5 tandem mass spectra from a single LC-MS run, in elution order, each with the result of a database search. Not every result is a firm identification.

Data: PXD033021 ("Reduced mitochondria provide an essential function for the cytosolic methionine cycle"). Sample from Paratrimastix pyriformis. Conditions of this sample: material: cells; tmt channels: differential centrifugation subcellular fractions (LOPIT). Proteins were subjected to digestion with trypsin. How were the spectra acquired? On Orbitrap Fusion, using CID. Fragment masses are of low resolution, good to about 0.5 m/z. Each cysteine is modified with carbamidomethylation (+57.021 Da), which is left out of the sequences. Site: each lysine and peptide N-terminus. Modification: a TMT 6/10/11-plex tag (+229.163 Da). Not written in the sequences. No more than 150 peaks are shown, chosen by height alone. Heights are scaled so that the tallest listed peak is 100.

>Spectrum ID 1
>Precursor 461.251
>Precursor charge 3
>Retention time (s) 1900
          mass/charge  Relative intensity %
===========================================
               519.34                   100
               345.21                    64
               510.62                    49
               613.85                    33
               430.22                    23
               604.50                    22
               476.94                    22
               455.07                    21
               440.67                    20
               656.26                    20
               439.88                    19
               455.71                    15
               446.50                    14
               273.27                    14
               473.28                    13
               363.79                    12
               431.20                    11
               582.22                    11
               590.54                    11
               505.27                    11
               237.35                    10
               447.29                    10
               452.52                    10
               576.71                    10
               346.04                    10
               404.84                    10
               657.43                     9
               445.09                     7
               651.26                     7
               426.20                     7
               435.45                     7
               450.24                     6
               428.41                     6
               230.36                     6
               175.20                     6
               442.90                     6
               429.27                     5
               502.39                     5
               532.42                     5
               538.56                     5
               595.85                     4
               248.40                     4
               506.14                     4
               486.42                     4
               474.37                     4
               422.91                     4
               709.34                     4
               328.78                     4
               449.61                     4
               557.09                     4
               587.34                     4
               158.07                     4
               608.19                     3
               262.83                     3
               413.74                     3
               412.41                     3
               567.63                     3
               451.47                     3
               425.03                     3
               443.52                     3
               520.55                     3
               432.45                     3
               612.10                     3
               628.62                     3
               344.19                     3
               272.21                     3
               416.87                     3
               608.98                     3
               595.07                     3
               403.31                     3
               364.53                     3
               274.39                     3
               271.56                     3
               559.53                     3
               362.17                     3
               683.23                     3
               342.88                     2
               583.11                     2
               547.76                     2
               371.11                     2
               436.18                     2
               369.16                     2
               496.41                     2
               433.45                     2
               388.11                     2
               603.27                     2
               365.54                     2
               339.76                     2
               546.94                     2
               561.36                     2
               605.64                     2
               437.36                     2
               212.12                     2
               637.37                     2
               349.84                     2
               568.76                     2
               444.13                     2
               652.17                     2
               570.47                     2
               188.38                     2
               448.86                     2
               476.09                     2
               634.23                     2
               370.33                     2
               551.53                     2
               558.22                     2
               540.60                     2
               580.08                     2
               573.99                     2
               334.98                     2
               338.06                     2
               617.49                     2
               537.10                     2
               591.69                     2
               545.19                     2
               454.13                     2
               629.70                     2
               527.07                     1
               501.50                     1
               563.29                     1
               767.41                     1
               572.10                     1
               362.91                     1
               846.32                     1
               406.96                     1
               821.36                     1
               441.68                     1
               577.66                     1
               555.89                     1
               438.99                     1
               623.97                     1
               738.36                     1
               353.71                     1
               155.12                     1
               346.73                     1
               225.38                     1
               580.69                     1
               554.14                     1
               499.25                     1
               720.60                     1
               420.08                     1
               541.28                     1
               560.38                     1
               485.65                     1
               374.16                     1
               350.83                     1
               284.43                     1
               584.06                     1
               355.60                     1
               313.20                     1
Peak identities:
175.20,y1
430.22,y4
656.26,y6
519.34,y9(2+)
345.21,b1
473.28,b2
363.79,b4(2+)
476.94,b6(2+)
505.27,b7(2+)
604.50,b9(2+)
510.62,y9-18(2+) or y9-17(2+)
474.37,b2+i
657.43,y6+i
Best match: DQPRPEGPTR (likely, 80%); or another sequence or form (unlikely, 20%)

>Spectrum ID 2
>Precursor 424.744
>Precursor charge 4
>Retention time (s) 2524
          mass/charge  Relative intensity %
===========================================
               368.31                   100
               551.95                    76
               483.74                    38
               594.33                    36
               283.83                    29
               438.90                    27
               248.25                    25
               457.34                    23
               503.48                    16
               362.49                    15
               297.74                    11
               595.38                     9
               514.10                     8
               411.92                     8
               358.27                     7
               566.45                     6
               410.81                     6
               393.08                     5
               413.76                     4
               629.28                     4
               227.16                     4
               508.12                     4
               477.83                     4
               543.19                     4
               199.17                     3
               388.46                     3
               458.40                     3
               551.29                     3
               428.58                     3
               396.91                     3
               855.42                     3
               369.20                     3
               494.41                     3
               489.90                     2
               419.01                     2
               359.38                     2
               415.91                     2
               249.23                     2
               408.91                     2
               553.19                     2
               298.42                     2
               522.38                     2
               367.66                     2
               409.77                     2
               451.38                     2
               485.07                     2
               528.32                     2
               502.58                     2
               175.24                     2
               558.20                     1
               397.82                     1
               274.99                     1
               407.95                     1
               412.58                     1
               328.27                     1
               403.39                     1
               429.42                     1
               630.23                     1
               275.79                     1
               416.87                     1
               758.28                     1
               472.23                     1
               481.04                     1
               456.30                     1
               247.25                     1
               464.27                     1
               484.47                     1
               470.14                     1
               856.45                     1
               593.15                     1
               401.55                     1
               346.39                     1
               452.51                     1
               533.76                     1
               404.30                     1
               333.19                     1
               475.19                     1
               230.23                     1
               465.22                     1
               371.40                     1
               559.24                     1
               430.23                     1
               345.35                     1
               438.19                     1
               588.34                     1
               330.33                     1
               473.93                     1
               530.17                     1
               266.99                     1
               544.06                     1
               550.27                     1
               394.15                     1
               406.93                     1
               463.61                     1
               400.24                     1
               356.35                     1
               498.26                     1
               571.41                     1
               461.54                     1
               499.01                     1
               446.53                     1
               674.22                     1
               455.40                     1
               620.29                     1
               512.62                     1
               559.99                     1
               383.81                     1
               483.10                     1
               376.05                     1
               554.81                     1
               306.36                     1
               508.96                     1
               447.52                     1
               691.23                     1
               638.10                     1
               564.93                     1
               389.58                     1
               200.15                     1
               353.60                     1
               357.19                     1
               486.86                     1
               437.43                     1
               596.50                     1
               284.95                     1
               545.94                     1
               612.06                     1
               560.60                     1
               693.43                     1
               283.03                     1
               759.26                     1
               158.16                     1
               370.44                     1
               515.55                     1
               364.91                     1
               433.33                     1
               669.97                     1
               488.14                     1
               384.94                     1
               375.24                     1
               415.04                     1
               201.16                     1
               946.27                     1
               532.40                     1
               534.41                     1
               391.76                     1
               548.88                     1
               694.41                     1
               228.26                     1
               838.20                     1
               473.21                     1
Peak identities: -
Best match: no peptide assigned

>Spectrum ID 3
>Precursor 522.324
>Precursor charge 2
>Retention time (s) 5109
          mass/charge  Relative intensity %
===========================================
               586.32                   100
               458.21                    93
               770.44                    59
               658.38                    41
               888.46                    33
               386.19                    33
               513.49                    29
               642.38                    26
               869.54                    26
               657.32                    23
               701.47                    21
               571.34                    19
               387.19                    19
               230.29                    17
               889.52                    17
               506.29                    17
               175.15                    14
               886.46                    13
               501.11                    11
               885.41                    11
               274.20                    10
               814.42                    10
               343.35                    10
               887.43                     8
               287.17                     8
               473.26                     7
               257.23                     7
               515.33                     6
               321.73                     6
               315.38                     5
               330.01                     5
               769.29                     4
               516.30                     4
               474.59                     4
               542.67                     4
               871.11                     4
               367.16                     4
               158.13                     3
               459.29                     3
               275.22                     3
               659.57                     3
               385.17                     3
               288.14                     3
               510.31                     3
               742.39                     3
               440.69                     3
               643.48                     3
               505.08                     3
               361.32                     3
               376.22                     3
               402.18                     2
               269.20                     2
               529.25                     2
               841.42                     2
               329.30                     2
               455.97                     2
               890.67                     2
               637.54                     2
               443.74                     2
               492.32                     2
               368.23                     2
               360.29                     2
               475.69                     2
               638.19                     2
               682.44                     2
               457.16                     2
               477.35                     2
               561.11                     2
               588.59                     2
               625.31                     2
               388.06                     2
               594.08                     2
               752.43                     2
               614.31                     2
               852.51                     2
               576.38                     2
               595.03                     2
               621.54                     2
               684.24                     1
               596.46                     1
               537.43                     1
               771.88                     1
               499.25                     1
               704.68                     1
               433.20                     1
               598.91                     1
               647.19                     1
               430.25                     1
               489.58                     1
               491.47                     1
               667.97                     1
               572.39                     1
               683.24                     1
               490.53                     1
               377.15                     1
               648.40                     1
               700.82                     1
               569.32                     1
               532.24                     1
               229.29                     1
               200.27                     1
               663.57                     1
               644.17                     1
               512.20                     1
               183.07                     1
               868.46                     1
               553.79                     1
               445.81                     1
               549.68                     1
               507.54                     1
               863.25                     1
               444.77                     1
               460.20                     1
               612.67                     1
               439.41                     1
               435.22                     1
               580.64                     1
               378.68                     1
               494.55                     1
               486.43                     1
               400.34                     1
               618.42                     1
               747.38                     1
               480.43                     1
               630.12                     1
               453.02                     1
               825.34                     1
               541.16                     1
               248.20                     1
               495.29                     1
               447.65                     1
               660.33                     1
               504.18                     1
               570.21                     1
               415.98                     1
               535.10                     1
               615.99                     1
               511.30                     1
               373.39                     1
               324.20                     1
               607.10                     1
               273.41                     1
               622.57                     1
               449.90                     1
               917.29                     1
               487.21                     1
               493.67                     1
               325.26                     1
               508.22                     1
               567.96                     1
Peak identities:
175.15,y1
274.20,y2
402.18,y3
473.26,y4
586.32,y5
701.47,y6
343.35,b1
458.21,b2
571.34,b3
642.38,b4
770.44,b5
869.54,b6
158.13,y1-17
257.23,y2-17
385.17,y3-17
315.38,a1
513.49,precursor-18(2+)
459.29,b2+i
572.39,b3+i
643.48,b4+i
Best match: LDLAQVR (probable, 95%)
Share of listed intensity explained: 49%

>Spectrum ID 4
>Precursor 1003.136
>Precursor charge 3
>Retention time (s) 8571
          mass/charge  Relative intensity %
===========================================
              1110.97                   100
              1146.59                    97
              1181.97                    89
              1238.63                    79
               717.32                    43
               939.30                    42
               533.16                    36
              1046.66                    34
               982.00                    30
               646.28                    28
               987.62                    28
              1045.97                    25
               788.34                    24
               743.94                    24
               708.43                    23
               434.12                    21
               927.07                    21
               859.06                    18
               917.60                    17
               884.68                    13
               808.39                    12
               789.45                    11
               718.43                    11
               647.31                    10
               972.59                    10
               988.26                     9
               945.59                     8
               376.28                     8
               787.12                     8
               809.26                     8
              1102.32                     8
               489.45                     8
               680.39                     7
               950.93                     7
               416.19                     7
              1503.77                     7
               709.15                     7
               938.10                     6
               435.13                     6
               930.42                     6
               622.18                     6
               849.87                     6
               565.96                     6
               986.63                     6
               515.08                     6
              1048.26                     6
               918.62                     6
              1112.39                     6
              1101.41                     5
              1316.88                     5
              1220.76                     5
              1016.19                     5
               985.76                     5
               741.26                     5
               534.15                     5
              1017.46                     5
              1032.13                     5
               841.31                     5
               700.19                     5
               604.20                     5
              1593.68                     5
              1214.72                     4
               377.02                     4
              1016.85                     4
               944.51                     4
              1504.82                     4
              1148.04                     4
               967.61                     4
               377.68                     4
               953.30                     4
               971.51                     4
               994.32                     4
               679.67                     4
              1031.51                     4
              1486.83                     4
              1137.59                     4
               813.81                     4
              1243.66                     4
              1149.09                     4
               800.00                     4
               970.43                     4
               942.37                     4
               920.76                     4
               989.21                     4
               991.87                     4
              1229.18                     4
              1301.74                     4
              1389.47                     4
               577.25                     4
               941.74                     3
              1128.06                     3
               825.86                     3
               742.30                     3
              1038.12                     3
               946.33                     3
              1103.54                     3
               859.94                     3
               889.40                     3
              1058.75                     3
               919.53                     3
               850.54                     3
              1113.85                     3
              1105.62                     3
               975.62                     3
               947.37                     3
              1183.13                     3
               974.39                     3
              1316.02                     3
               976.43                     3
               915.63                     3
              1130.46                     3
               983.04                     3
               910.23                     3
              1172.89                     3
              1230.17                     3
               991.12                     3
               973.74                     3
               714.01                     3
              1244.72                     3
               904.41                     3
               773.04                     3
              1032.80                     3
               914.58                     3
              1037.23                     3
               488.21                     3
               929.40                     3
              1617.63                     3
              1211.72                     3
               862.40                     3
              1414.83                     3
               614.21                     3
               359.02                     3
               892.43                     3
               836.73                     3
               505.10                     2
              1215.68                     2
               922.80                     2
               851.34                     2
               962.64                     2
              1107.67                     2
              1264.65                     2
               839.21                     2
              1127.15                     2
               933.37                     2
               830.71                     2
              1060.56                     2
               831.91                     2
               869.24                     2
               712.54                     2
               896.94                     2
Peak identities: -
Best match: unidentified

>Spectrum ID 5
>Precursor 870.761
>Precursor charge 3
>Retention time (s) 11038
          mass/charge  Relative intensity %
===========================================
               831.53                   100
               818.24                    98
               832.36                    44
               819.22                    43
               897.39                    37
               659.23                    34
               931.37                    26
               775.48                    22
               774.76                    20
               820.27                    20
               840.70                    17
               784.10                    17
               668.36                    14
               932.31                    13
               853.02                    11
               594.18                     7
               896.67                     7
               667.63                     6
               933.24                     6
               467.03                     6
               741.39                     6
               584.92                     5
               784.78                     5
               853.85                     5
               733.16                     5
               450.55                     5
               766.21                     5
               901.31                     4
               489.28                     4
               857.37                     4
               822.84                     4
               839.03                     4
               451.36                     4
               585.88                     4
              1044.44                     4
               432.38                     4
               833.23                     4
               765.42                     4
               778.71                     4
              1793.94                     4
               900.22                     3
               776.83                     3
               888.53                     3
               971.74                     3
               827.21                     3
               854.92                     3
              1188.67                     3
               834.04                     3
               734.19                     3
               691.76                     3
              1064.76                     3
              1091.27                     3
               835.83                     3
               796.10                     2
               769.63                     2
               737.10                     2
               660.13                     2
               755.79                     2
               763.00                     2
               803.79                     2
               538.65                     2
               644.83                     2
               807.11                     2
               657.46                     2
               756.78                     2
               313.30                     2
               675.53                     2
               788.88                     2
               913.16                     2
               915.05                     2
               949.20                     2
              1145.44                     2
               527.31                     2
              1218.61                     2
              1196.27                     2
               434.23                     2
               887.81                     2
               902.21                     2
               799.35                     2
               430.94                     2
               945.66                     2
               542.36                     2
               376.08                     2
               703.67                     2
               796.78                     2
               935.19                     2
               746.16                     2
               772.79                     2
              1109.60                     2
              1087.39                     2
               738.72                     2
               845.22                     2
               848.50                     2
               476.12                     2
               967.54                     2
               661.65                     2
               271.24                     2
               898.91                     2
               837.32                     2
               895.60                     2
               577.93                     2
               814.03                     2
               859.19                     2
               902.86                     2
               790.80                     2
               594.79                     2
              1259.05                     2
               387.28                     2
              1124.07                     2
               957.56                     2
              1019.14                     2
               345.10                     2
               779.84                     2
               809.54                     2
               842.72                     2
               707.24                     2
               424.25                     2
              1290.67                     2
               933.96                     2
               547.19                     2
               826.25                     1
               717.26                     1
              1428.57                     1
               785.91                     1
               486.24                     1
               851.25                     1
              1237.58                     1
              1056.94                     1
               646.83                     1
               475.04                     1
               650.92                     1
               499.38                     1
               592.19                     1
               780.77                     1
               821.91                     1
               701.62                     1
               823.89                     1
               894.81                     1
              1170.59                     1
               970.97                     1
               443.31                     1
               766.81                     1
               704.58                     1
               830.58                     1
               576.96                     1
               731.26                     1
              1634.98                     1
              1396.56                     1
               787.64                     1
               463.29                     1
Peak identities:
432.38,y3
818.24,y6
931.37,y7
1044.44,y8
1145.44,y9
763.00,y12(2+)
971.74,b7
784.10,b12(2+)
840.70,b13(2+)
897.39,b14(2+)
1218.61,b19(2+)
659.23,b10-18(2+)
774.76,b12-18(2+)
831.53,b13-18(2+)
434.23,a2
819.22,y6+i
932.31,y7+i
Best match: TMPDLLADTFMTLLPECCPR (probable, 90%)
Share of listed intensity explained: 50%